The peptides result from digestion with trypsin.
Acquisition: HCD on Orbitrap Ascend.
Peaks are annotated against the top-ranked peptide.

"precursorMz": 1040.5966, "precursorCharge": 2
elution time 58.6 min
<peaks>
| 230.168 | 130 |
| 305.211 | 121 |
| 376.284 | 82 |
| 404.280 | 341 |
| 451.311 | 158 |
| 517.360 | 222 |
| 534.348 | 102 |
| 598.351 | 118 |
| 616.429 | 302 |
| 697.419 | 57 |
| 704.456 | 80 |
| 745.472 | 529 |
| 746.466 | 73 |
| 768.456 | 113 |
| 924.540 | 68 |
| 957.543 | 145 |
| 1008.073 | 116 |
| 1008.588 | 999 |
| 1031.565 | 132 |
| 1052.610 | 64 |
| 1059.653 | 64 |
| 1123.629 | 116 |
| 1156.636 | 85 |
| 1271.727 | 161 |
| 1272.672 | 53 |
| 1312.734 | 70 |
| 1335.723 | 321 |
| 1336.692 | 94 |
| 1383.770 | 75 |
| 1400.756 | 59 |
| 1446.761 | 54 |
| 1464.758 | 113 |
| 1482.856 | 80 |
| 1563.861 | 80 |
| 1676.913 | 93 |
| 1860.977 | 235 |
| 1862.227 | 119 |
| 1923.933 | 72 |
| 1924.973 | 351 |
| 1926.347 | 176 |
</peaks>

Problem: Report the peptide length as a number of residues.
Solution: A total of 15 residues.

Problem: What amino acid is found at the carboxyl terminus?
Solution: K, that is, lysine.

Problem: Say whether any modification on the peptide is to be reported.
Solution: Yes. The peptide carries the following: a TMTpro tag on the N-terminus, oxidation on M14 and a TMTpro tag on K15.

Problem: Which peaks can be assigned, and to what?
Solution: y1 +K[+304.2071] (451.311), y2 +M[+15.9949] (598.351), y3 +V (697.419), y4 +A (768.456), y6 +GV (924.540), y8 +GA (1052.610), y9 +A (1123.629), y11 +PD (1335.723), y12 +E (1464.758), y14 +LV (1676.913), b1 +[+304.2071]-V (404.280), b2 +L (517.360), b3 +V (616.429), b4 +E (745.472), b6 +PD (957.543), b9 +AGA (1156.636), b11 +GV (1312.734), b12 +A (1383.770), b13 +V (1482.856), y4-CH4SO (704.456), y12-CH4SO (1400.756), y12-H2O (1446.761), a1 (376.284), whole tag (305.211)

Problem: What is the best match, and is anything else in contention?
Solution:
1) [+304.2071]-VLVEPDAGAGVAVM[+15.9949]K[+304.2071] (prob. 0.99)